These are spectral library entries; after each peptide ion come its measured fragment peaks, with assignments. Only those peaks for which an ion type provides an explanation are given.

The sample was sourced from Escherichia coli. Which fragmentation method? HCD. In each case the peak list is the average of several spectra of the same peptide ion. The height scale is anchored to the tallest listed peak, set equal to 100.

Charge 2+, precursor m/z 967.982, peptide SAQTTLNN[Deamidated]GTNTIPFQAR
131.082   4 <a2> / 159.077   7 <b2> / 175.120   6 <y1> / 185.092   4 <TT-H2O internal> / 203.103   2 <TT internal> / 246.156   6 <y2> / 343.162   1 <LNN[Deamidated] internal> / 371.158   4 <b4-NH3> / 373.185   2 <PFQ internal> / 374.215   4 <y3>
472.205   9 <b5-NH3> / 521.286   2 <y4> / 601.311   6 <y5-NH3> / 618.337   100 <y5> / 667.327   1 <y12++> / 731.422   7 <y6> / 832.474   4 <y7> / 946.514   5 <y8> / 1047.561   5 <y9> / 1104.582   15 <y10>
1187.525   2 <b12-NH3> / 1201.596   2 <y11-H2O> / 1202.582   2 <y11-NH3> / 1219.609   19 <y11> / 1315.641   2 <y12-H2O> / 1316.627   5 <y12-NH3> / 1333.652   27 <y12> / 1446.736   8 <y13> / 1547.788   3 <y14>
Certainty: 0.99

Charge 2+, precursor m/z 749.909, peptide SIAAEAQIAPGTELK
101.071   12 <imm(Q)> / 102.055   10 <imm(E)> / 115.087   10 <AA-CO internal> / 129.102   24 <y1-H2O> / 130.086   12 <y1-NH3> / 141.102   18 <AP-CO internal> / 143.082   18 <AA internal> / 147.113   19 <y1> / 155.082   7 <PG internal> / 157.134   7 <IA-CO internal>
159.077   6 <GT internal> / 169.097   22 <AP internal> / 173.129   64 <a2> / 183.113   6 <b2-H2O> / 185.128   8 <IA internal> / 200.103   12 <AQ internal> / 201.123   53 <b2> / 226.119   6 <APG internal> / 242.150   8 <QI internal> / 254.150   8 <b3-H2O>
256.129   7 <PGT internal> / 260.197   10 <y2> / 272.160   40 <b3> / 311.135   6 <EAQ-H2O internal> / 325.188   7 <b4-H2O> / 329.146   7 <EAQ internal> / 343.160   13 <AAEA internal> / 343.198   11 <b4> / 371.229   5 <y3-H2O> / 385.171   19 <PGTE internal>
389.240   5 <y3> / 454.229   11 <b5-H2O> / 470.262   8 <y9-NH3++> / 472.239   6 <b5> / 490.289   6 <y4> / 498.257   13 <PGTEL internal> / 525.268   7 <b6-H2O> / 547.309   6 <y5> / 626.353   11 <y6-H2O> / 644.362   100 <y6>
697.390   7 <y7-H2O> / 715.400   49 <y7> / 828.484   18 <y8> / 939.517   9 <y9-NH3> / 956.540   9 <y9> / 1027.582   17 <y10> / 1156.624   8 <y11> / 1227.661   6 <y12> / 1298.684   6 <y13>
Certainty: 0.99

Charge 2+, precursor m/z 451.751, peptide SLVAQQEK
72.081   40 <imm(V)> / 84.045   2 <imm(E-H2O)> / 84.081   7 <imm(K-NH3)> / 86.097   39 <imm(L/I)> / 101.071   5 <imm(Q)> / 102.055   2 <imm(E)> / 129.102   12 <y1-H2O> / 130.086   3 <y1-NH3> / 143.118   4 <VA-CO internal> / 147.113   5 <y1>
171.113   4 <VA internal> / 173.128   100 <a2> / 185.165   18 <LV-CO internal> / 200.103   3 <AQ internal> / 201.123   37 <b2> / 213.159   4 <LV internal> / 240.097   3 <QE-H2O internal> / 257.124   3 <QQ internal> / 258.108   3 <QE internal> / 258.145   3 <y2-H2O>
276.155   3 <y2> / 299.171   3 <VAQ internal> / 300.192   3 <b3> / 328.161   3 <AQQ internal> / 351.692   2 <y6++> / 386.205   5 <y3-H2O> / 387.186   6 <y3-NH3> / 404.213   6 <y3> / 427.229   2 <VAQQ internal> / 457.203   2 <AQQE internal>
514.261   4 <y4-H2O> / 515.246   7 <y4-NH3> / 532.271   6 <y4> / 586.283   1 <y5-NH3> / 603.309   32 <y5> / 685.351   2 <y6-NH3> / 702.377   34 <y6>
Certainty: 0.99